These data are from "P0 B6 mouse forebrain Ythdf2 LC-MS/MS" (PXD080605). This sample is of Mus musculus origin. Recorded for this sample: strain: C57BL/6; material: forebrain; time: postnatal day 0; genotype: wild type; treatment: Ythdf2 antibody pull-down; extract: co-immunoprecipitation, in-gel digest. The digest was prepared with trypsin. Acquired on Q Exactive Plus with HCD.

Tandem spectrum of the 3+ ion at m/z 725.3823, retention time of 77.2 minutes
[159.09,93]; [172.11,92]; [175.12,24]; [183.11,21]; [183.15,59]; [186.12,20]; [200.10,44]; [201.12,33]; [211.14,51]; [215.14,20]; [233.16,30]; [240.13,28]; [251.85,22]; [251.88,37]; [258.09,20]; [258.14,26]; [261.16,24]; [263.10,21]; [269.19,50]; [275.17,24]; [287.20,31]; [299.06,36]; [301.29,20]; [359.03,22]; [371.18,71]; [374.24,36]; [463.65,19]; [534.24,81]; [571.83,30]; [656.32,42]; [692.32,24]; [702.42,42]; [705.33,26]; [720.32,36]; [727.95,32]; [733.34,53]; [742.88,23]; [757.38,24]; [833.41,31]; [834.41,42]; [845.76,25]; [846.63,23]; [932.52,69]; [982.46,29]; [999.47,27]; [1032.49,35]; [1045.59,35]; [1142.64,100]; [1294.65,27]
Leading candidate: [+57.0215]-AAPC[+57.0215]IYWLPLTESQIVQK
Confidence in the match: speculative
Neutral mass: 2173.125 Da
Fragment assignments: 1142.64 is y10, 159.09 is imm(W), 172.11 is a2, 534.24 is internal PC[+57.0215]IY, 371.18 is internal PC[+57.0215]I, 932.52 is y8, 733.34 is b6, 200.10 is b2, 702.42 is y6, 374.24 is y3, 720.32 is internal PC[+57.0215]IYW, 1045.59 is y9, 1032.49 is b8, 571.83 is y10^2, 258.14 is y2-17, 275.17 is y2